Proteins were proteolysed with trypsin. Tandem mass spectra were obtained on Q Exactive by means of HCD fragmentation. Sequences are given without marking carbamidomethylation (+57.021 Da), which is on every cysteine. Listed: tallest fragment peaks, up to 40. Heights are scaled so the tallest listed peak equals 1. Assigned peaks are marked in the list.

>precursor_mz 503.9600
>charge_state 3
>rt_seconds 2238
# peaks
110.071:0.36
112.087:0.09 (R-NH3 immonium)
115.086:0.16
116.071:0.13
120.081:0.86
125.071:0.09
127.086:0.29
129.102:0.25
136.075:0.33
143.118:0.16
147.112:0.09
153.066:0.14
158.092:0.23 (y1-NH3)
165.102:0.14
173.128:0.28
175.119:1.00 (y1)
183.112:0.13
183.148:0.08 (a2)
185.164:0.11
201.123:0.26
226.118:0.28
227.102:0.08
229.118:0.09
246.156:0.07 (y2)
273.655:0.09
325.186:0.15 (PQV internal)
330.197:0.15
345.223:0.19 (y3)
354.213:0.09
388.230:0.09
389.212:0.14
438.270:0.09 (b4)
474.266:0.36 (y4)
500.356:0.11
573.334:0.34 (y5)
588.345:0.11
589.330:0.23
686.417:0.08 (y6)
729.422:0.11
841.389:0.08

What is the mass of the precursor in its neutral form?
With 1.00728 as the proton mass, (m/z − 1.00728) × 3 = 1508.858 Da.

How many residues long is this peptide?
Peptide length = 14 residues.

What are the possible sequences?
LPQVSTPTLVEVAR
Assignment confidence: 0.99

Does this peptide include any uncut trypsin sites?
No site was missed.